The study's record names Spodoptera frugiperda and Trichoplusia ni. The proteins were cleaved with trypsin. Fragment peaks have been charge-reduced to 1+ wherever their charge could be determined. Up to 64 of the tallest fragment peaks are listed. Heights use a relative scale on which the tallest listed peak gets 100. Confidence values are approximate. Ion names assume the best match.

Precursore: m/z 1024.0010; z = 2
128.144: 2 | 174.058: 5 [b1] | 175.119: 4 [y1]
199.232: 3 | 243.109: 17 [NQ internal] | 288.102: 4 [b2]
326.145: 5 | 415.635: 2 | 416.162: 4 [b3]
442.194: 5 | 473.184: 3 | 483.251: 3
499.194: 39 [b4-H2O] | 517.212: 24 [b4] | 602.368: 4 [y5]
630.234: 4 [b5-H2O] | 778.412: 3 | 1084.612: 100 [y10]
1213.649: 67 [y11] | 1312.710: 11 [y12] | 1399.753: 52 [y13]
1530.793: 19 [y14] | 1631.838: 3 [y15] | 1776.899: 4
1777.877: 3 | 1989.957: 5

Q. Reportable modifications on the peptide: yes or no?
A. Yes, acetylation on the N-terminus.

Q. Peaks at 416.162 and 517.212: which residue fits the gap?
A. The peaks are 101.050 apart, matching threonine (T) with residue mass 101.048.

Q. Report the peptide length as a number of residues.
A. The peptide has 18 residues.

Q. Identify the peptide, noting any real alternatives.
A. [Acetyl]-MNQTMSVEPLNSALNSLR [very high]

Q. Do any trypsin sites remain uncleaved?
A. Zero missed sites.

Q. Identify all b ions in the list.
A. b1, b2, b3 and b4.

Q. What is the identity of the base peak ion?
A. The ion y10 accounts for m/z 1084.612: the last 10 residues (PLNSALNSLR), charge 1+.